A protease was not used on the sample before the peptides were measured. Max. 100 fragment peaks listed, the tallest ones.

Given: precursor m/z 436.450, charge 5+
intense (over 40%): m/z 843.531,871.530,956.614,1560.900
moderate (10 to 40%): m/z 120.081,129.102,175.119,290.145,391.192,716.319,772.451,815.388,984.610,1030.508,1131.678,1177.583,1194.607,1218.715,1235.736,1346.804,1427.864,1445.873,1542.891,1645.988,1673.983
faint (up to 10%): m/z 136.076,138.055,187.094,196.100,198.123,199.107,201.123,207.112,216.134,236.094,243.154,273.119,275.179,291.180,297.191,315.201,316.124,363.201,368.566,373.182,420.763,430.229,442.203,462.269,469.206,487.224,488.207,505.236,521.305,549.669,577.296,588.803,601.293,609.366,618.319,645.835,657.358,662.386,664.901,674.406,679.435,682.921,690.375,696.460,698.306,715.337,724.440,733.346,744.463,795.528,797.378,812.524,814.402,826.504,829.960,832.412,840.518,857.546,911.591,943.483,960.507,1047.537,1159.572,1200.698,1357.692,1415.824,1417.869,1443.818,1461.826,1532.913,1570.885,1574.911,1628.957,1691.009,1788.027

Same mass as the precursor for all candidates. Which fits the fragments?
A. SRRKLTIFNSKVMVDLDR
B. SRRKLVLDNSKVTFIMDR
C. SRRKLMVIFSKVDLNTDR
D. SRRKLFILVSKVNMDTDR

C, that is, SRRKLMVIFSKVDLNTDR. How many b and y ions match? 4 for A, 2 for B, 22 for C and 5 for D.

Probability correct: 99%
Ion assignments: 843.53 is a7; 1560.90 is b13; 956.61 is a8; 871.53 is b7; 984.61 is b8; 1645.99 is a14; 1177.58 is y10-NH3; 391.19 is y3; 1346.80 is b11; 772.45 is b6; 1218.72 is b10; 1673.98 is b14; 1194.61 is y10; 815.39 is y7-NH3; 1445.87 is b12; 1427.86 is b12-H2O; 120.08 is immonium F; 1030.51 is y9-NH3; 175.12 is y1; 716.32 is y6-NH3; 1131.68 is b9; 1542.89 is b13-H2O; 290.15 is y2; 488.21 is y4-NH3; 1200.70 is b10-H2O; 943.48 is y8-NH3; 832.41 is y7; 733.35 is y6; 1047.54 is y9; 505.24 is y4; 216.13 is SK internal; 487.22 is y4-H2O; 1532.91 is a13; 1788.03 is b15; 744.46 is a6; 601.29 is y5-NH3; 462.27 is FSKV internal; 588.80 is y10-H2O++; 814.40 is y7-H2O; 1417.87 is a12; 618.32 is y5; 715.34 is y6-H2O; 315.20 is SKV internal; 196.10 is y3++; 430.23 is SKVD internal; 198.12 is SK-H2O internal; 363.20 is FSK internal; 273.12 is y2-NH3; 664.90 is b11-H2O++; 291.18 is b7+++; 373.18 is y3-H2O; 645.84 is y11-NH3++; 960.51 is y8; 297.19 is SKV-H2O internal; 187.09 is y3-H2O++